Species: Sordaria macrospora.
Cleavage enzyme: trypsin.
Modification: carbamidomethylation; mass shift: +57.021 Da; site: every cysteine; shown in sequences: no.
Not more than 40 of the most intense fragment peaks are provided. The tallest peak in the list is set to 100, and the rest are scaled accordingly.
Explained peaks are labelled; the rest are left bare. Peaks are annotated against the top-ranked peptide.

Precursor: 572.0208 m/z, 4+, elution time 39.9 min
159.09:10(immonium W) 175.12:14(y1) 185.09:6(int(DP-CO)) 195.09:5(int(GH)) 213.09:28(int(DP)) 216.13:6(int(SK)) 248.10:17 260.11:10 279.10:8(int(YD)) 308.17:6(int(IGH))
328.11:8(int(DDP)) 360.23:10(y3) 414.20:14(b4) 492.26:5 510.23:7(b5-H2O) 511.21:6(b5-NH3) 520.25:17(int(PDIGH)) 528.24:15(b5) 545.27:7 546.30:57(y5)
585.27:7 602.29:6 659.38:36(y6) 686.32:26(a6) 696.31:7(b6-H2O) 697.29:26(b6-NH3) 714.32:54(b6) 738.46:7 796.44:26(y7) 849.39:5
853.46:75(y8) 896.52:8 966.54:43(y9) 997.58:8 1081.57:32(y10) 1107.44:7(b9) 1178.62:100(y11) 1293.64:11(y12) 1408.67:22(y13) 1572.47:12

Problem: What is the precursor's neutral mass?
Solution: From (m/z − 1.00728) × 4 we get 2284.054 Da.

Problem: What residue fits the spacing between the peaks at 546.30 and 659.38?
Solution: For a gap of 113.08, the match is leucine or isoleucine (L/I), with residue mass 113.08.

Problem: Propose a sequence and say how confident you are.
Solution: [-17.0265]-QSSKNWYDDPDIGHIGEGKR (confidence 0.99)

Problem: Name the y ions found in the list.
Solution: y1, y3, y5, y6, y7, y8, y9, y10, y11, y12 and y13.

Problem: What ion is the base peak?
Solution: The peak at m/z 1178.62 belongs to y11, i.e. the last 11 residues (PDIGHIGEGKR), charge 1+.

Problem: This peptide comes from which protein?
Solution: Multicopper oxidase (SMACR_03042, A0A8S8ZTW7), residues 617 to 636.

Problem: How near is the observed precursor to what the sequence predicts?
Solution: Error in ppm: +1.4 (calculated m/z 572.0200).